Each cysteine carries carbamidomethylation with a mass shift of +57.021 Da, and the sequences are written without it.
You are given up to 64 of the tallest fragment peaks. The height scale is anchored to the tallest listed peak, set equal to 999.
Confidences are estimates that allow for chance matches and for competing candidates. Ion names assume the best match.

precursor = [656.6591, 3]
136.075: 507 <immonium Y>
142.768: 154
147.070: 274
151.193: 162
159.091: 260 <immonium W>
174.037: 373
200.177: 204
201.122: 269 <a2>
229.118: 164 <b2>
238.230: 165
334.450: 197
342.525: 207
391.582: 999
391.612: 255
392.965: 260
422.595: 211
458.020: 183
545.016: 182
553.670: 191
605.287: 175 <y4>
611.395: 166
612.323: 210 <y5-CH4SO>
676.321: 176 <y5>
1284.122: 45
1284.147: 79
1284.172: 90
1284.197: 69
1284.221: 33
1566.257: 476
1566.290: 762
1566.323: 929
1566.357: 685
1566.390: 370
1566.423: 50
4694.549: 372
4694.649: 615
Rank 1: DLNAAPTVYAYLAWPM[Oxidation]R (confidence 0.60)
Neutral mass: 1966.955 Da

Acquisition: The sample was obtained from Schistosoma mansoni. Dissected worm fragments were sonicated, denatured with RapiGest, reduced, alkylated and trypsin-digested; 700 ng of peptides per run were separated over a 90 min gradient on a Q Exactive HF in positive mode with Top16 DDA. Sample conditions: material: esophageal fragment of adult worm; time: adult, 45 days after mouse infection. The enzyme used for digestion was trypsin. The instrument was Q Exactive HF.